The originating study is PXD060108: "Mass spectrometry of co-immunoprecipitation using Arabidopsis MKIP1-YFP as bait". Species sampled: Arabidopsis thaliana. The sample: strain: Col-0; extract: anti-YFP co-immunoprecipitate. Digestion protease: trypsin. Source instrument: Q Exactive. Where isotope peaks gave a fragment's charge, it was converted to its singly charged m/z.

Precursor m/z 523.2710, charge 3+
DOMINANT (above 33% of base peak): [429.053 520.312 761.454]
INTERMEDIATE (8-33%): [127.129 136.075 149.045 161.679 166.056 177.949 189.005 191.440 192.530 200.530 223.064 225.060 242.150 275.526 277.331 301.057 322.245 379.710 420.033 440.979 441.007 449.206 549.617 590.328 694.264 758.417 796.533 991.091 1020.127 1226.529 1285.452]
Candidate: SDYDNVIGALPYLK
Estimated confidence: uncertain, 60%
Not ruled out: n/a
Precursor neutral mass: 1566.791 Da
Fragment matches:
ion	m/z
y4	520.312
y7	761.454
b6	694.264
imm. Y	136.075
internal-IGA	242.150